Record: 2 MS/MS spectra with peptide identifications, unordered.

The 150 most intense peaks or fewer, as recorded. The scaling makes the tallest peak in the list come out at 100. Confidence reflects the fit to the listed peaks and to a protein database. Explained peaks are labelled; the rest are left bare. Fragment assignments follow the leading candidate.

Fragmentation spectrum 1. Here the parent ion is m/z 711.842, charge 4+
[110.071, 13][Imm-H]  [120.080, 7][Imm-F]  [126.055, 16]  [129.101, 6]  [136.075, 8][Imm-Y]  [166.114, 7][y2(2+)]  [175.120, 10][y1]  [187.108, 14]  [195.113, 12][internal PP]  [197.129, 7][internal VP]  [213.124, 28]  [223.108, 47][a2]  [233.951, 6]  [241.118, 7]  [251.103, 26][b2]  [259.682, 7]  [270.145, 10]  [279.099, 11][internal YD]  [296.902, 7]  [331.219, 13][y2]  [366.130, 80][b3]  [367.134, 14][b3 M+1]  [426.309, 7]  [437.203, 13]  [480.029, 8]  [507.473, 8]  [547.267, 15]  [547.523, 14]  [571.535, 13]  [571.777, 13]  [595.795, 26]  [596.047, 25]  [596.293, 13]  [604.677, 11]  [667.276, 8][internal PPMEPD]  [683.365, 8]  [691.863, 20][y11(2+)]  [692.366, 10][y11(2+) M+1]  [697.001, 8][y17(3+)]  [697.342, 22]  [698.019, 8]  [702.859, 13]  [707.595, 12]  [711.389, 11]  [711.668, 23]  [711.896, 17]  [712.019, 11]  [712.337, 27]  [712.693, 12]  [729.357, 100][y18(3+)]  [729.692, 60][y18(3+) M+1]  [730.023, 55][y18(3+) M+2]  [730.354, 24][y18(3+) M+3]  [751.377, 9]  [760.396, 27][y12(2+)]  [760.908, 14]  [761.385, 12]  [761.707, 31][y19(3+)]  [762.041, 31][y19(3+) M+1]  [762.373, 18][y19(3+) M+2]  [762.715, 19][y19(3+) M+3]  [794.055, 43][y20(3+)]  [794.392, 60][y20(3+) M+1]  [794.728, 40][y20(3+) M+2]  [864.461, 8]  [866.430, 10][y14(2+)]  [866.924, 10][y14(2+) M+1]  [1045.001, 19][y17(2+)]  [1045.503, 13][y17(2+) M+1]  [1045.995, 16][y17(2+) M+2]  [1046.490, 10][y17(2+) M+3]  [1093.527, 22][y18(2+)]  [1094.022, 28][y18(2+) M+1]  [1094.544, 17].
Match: SYDVPPPPMEPDHPFYSNISKDRR
Chance of being right: 0.90
Explained intensity: 66% | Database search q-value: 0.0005 | Observed mass: 2843.339 Da

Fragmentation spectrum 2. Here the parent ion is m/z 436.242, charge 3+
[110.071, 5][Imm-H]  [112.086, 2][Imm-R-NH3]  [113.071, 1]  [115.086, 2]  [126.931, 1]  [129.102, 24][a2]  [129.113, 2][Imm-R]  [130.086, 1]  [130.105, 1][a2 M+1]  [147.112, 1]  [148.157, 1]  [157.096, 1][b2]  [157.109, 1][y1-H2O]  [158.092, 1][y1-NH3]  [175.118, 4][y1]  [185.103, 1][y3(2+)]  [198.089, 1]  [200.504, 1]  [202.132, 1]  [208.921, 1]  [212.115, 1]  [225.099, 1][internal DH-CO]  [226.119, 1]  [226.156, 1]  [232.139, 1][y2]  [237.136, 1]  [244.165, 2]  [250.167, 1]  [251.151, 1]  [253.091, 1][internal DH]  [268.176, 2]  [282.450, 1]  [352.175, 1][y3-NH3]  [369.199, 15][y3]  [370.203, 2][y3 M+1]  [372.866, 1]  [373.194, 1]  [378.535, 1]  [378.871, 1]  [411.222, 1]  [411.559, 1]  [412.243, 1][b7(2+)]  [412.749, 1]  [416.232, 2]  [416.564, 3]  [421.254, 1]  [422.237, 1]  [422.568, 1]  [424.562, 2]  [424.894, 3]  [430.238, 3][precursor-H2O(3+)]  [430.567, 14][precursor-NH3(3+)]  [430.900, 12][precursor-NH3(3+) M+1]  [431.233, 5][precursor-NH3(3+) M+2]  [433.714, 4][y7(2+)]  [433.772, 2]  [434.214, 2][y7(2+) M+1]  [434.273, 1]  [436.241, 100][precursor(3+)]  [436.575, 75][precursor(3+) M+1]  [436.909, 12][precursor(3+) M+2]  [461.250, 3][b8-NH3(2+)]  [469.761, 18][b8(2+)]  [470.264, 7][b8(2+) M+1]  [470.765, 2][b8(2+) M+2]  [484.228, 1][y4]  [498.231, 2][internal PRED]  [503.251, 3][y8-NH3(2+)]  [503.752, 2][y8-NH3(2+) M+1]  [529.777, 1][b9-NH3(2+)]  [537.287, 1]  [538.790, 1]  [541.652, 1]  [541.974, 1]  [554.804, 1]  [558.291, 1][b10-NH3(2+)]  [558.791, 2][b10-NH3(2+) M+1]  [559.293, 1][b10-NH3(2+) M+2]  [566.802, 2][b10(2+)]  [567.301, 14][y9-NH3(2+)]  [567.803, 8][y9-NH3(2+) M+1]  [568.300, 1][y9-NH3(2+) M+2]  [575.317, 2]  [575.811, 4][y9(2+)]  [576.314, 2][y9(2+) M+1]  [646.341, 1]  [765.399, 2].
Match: GVKRPREDHGR
Chance of being right: 0.99
Explained intensity: 88% | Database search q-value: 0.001 | Observed mass: 1305.704 Da

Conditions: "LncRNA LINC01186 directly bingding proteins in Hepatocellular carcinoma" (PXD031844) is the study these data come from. Species: Homo sapiens. The study asks which proteins bind the long noncoding RNA LINC01186 (SALIS), which promotes hepatocellular carcinoma. In vitro-transcribed full-length LINC01186 RNA and a control EGFP RNA were used to pull down proteins from HepG2 cell lysate, and the bound proteins were identified by LC-MS/MS. Sample conditions: strain: HepG2; material: cell lysate; extract: RNA pulldown, in-gel tryptic digest. The protein sample was treated with trypsin for digestion. Fragmentation: HCD; instrument: Orbitrap Fusion.